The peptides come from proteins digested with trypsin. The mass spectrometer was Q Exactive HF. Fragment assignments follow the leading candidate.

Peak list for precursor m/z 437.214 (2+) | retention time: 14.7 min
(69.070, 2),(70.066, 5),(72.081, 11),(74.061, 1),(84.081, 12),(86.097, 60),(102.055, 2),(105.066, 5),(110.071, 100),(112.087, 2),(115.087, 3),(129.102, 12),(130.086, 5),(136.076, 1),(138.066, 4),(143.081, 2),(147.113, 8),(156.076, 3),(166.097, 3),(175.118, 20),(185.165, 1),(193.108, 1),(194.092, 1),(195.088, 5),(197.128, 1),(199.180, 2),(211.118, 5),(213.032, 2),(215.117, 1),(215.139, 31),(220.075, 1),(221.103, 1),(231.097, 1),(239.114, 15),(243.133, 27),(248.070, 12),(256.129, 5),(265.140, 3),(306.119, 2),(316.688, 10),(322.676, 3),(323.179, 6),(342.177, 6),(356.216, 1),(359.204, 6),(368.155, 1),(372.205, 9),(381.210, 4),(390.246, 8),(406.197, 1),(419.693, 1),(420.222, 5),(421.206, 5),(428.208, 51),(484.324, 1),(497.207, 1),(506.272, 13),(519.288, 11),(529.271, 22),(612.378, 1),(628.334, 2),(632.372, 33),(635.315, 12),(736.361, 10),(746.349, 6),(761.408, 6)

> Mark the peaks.
70.066 = imm. P | 74.061 = imm. T | 102.055 = imm. E | 110.071 = imm. H | 112.087 = imm. R-17 | 175.118 = y1 | 211.118 = a2 | 221.103 = b2-18 | 239.114 = b2 | 342.177 = y3-17 | 359.204 = y3 | 368.155 = b3 | 428.208 = precursor-18^2 | 506.272 = y4 | 635.315 = y5 | 736.361 = y6

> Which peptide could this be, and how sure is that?
HTEFPSR
Match probability: 99%
Other possibilities: -
Apparently also in the isolation window: IELESKR [z=2] - 243.133 = b2 | 356.216 = b3 | 390.246 = y3 | 519.288 = y4 | 632.372 = y5